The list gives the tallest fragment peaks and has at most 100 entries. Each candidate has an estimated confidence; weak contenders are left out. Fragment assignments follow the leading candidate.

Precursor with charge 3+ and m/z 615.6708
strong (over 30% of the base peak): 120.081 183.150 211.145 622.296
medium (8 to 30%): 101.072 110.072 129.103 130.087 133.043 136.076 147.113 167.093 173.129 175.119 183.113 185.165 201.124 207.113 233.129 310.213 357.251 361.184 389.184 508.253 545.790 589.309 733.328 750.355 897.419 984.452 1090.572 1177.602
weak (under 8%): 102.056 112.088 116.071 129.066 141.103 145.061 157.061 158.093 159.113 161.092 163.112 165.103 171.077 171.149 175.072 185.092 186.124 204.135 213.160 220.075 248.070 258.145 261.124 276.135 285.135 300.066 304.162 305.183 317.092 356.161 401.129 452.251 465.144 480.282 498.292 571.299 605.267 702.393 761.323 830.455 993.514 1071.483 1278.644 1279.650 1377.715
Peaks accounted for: none
Interpretation: no reliable match
Precursor neutral mass: 1843.991 Da

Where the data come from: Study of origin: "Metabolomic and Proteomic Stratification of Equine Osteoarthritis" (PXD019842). The sample is from Equus caballus. Experimental condition: material: synovial fluid; extract: native (no depletion). Cleavage enzyme: trypsin. Spectra from Q Exactive.